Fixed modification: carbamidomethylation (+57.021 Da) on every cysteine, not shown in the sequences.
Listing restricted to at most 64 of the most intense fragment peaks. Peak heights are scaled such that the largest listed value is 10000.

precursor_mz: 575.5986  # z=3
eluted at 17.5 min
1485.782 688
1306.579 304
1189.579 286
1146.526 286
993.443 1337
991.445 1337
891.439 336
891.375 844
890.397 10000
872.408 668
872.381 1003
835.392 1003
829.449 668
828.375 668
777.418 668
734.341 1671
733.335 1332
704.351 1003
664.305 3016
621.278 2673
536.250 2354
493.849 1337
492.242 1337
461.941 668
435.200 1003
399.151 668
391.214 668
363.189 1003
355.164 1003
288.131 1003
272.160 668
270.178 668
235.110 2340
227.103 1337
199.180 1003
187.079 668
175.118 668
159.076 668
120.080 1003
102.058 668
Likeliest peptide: FSAIEGETPEQTMER (99%)
Modifications: none | Chemical formula: C72H113N19O28S | Calculated monoisotopic mass: 1723.7723 Da | Error: +1.0 ppm | Share of listed intensity explained: 60% | Residues the ladder does not order: F1-S2, A3-I4, E5-E7, P9-E10, M13-E14
Ions assigned:
F immonium: 120.080
int. SA: 159.076
y1: 175.118
int. PE: 227.103
b2: 235.110
int. SAI: 272.160
b3-H2O: 288.131
int. PEQ: 355.164
y3: 435.200
y4: 536.250
y5: 664.305
b7: 734.341
b8: 835.392
y7-H2O: 872.381
y7: 890.397
y8: 991.445
y11: 1306.579

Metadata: Recorded for this sample: organism: Schwanniomyces etchellsii; strain: CECT 11406; material: yeast cells. The proteins underwent trypsin digestion. The peptides were measured on TripleTOF 6600+.